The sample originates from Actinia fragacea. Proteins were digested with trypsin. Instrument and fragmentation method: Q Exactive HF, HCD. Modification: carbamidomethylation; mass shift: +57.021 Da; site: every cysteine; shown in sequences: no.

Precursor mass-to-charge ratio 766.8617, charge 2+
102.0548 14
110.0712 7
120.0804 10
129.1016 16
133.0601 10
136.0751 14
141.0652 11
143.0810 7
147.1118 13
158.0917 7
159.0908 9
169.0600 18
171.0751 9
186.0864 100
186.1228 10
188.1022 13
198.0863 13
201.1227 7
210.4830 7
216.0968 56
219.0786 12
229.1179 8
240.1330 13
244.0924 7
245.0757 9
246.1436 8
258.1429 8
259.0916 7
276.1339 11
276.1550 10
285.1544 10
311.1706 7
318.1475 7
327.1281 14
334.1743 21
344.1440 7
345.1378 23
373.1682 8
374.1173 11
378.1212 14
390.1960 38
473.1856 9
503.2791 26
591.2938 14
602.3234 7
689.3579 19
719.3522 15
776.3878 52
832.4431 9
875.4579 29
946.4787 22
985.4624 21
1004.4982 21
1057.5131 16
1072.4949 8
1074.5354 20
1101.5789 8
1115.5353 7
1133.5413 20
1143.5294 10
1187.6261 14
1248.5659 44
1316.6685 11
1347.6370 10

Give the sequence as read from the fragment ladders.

Precursor at m/z 766.8617 and 2+, hence neutral mass 1531.709 Da.

y ions, from the C-terminus, starting at water plus a proton (19.018):
y1 147.1118: +128.0940 = K
y2 276.1550: +129.0432 = E
y3 390.1960: +114.0410 = N
y4 503.2791: +113.0831 = L/I
y5 689.3579: +186.0788 = W
y6 776.3878: +87.0299 = S
y7 875.4579: +99.0701 = V
y8 1004.4982: +129.0403 = E
y9 1133.5413: +129.0431 = E
y10 1248.5659: +115.0246 = D
y11 1347.6370: +99.0711 = V
How far from the last y ion to MH+? 185.08 = possibly A + N, or G + Q (order not shown)

We read the b series from the N-terminus, starting from a proton (1.007):
b2 186.0864: +185.0791 = possibly A + N, or G + Q (order not shown)
b3 285.1544: +99.0680 = V
b(n) 1143.5294: +858.3750 = a stretch of undetermined residues
Step from the final b ion to the whole peptide (MH+ - H2O): 371.18 = a stretch of undetermined residues

So far the sequence reads [185.0791]VDEEVSWLNEK, with masses in place of the unread parts. Leu and Ile weigh the same, so both are written L.

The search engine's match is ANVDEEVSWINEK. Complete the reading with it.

185.0791 = AN (calculated 185.080)
The peptide's calculated mass is 1531.715 Da.

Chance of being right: 99%
Peaks accounted for:
mz,ion
147.1118,y1 +K
276.1550,y2 +E
390.1960,y3 +N
503.2791,y4 +I
689.3579,y5 +W
776.3878,y6 +S
875.4579,y7 +V
1004.4982,y8 +E
1133.5413,y9 +E
1248.5659,y10 +D
1347.6370,y11 +V
186.0864,b2 +AN
285.1544,b3 +V
1143.5294,b10
129.1016,y1-H2O
258.1429,y2-H2O
373.1682,y3-NH3
1115.5353,y9-H2O
169.0600,b2-NH3
158.0917,a2
201.1227,EV-CO internal
216.0968,NE-CO internal
229.1179,EV internal
244.0924,NE internal
245.0757,DE internal
259.0916,EE internal
344.1440,VDE internal
374.1173,DEE internal
473.1856,VDEE internal
102.0548,E immonium
159.0908,W immonium